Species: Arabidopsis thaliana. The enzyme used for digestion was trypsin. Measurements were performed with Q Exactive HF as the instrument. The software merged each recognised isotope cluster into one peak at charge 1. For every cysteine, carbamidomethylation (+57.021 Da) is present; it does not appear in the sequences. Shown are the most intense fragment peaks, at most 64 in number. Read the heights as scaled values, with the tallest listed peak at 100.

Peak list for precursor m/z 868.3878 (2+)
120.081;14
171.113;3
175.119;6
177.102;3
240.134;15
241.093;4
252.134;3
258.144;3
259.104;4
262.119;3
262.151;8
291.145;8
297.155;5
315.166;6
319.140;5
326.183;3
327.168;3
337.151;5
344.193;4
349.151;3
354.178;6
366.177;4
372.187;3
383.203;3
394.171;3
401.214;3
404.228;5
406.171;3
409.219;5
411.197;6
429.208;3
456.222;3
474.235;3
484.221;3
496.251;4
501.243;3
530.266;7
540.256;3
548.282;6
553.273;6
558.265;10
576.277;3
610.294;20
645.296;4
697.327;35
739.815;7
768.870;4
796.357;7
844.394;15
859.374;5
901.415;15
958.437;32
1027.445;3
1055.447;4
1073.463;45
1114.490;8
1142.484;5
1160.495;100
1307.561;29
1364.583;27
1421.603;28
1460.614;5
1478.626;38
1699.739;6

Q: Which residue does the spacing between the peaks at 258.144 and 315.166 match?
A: The observed gap, 57.022, agrees with the residue mass of glycine (G), 57.021.

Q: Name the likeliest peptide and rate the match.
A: GSLGGGFSS[Formyl]GGFSGGSFSR
Certainty: high, 90%

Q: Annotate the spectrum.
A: {"120.08": "F immonium", "171.11": "int LG", "175.12": "y1", "240.13": "b3-H2O", "258.14": "b3", "262.12": "int GGF", "262.15": "y2", "297.16": "b4-H2O", "315.17": "b4", "319.14": "int GGGF", "344.19": "a5", "349.15": "int GGFS", "354.18": "b5-H2O", "372.19": "b5", "401.21": "a6", "409.22": "y3", "411.20": "b6-H2O", "429.21": "b6", "496.25": "y4", "548.28": "a7", "553.27": "y5", "558.27": "b7-H2O", "576.28": "b7", "610.29": "y6", "645.30": "b8-H2O", "697.33": "y7", "739.82": "y16^2", "796.36": "y17^2", "844.39": "y8", "859.37": "parent-H2O^2", "901.42": "y9", "958.44": "y10", "1055.45": "y11-H2O", "1073.46": "y11", "1142.48": "y12-H2O", "1160.50": "y12", "1307.56": "y13", "1364.58": "y14", "1421.60": "y15", "1460.61": "y16-H2O", "1478.63": "y16"}

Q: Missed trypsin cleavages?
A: There are none.

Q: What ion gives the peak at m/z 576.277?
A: The identity of the m/z 576.277 peak is b7: the first 7 residues (GSLGGGF), charge 1+.